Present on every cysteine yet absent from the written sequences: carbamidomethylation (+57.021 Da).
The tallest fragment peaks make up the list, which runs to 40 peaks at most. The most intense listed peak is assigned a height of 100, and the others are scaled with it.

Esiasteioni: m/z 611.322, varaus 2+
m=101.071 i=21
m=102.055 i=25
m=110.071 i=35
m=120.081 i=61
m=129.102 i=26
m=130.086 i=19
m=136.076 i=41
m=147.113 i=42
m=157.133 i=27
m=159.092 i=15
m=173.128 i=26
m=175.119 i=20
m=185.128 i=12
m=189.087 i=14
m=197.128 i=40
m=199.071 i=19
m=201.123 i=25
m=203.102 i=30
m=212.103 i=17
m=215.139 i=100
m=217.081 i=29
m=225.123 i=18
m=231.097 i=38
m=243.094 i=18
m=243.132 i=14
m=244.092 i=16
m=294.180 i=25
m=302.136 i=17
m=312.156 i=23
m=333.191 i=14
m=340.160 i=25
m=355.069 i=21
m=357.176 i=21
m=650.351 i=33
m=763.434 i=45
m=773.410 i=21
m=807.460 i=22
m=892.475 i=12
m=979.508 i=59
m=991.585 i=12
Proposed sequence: ELSELNELFK
Probability correct: 0.99
Next best: none found
Mods: none
Share of listed intensity explained: 59%
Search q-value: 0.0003
Protein match: Zinc finger CCCH domain-containing protein 15 (zc3h15, Q803J8)
Explained peaks:
m=101.071 i=21 = ?
m=102.055 i=25 = a1
m=110.071 i=35 = ?
m=120.081 i=61 = imm(F)
m=129.102 i=26 = y1-H2O
m=130.086 i=19 = y1-NH3
m=136.076 i=41 = ?
m=147.113 i=42 = y1
m=157.133 i=27 = ?
m=159.092 i=15 = ?
m=173.128 i=26 = internal LS-CO
m=175.119 i=20 = ?
m=185.128 i=12 = ?
m=189.087 i=14 = internal SE-CO
m=197.128 i=40 = ?
m=199.071 i=19 = internal SE-H2O
m=201.123 i=25 = internal LS
m=203.102 i=30 = ?
m=212.103 i=17 = ?
m=215.139 i=100 = a2
m=217.081 i=29 = internal SE
m=225.123 i=18 = b2-H2O
m=231.097 i=38 = ?
m=243.094 i=18 = ?
m=243.132 i=14 = b2
m=244.092 i=16 = internal NE
m=294.180 i=25 = y2
m=302.136 i=17 = ?
m=312.156 i=23 = b3-H2O
m=333.191 i=14 = ?
m=340.160 i=25 = ?
m=355.069 i=21 = ?
m=357.176 i=21 = internal ELN
m=650.351 i=33 = y5
m=763.434 i=45 = y6
m=773.410 i=21 = ?
m=807.460 i=22 = ?
m=892.475 i=12 = y7
m=979.508 i=59 = y8
m=991.585 i=12 = ?

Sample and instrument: The sample was obtained from Danio rerio. Digest: trypsin. Note that the instrument was Q Exactive. Fragment peaks have been charge-reduced to 1+ wherever their charge could be determined.